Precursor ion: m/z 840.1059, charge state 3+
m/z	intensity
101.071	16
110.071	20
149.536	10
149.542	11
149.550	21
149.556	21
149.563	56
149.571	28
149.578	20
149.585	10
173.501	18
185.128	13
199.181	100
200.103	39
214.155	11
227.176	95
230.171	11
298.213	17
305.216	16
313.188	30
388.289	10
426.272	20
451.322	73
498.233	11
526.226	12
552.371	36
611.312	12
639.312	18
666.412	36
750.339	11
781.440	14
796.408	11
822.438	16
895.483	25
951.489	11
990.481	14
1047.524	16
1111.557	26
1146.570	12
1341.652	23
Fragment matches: y1 at 451.32 | y2 at 552.37 | y3 at 666.41 | y4 at 781.44 | y5 at 895.48 | y7 at 1111.56 | y9 at 1341.65 | y15(2+) at 990.48 | y18(2+) at 1146.57 | b2 at 227.18 | b3 at 298.21 | b4 at 426.27 | a2 at 199.18 | internal LA at 185.13 | internal AQ at 200.10 | internal LAQ at 313.19 | Q immonium at 101.07 | H immonium at 110.07 | intact tag at 305.22
Rank 1: ILAQITGTEHLTESENDNTK[TMTpro]
Confidence: very strong, 99%
Mods: a TMTpro tag on K20; Theoretical neutral mass: 2517.2883 Da; Matched intensity: 64%; Backbone bonds with an ion: 11 of 19; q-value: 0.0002; Protein match: PDZ and LIM domain protein 5 (Pdlim5, Q8CI51); Observed mass: 2517.296 Da; Stretches of unproven order: T6-L11, T12-E13, S14-E15

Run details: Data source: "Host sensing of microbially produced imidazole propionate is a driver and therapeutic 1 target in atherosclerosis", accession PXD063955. The sample was obtained from Mus musculus. Protease used: trypsin. Instrument = Orbitrap Fusion; fragmentation = HCD.